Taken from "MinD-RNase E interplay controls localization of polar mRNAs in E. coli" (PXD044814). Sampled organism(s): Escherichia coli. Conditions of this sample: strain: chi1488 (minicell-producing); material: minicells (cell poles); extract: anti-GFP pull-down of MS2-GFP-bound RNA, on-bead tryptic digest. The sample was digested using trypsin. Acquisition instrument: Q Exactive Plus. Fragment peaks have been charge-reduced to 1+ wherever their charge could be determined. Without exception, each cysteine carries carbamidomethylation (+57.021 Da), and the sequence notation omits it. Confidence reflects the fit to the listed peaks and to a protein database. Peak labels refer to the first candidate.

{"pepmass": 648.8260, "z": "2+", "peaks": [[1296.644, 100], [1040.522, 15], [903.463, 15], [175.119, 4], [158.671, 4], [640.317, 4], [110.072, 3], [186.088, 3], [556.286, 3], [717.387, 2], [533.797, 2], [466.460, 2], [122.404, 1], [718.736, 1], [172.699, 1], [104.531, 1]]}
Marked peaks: {"y1+": 175.119, "y6+": 717.387, "y7+": 903.463, "y8+": 1040.522, "y9++": 556.286, "b2+": 186.088, "parent-NH3++": 640.317, "parent+": 1296.644, "immonium H": 110.072}
Match: GQAHWEGDIKR [0.99]
Elemental formula: C56H85N19O17 | Monoisotopic mass: 1295.6371 Da | Error: +0.3 ppm | Matched intensity: 92% | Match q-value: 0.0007 | Protein match: Peroxiredoxin OsmC (osmC, P0C0L2) | Position in protein: 7-17 | Neutral mass: 1295.637 Da | Residues the ladder does not order: G1-Q2, E6-K10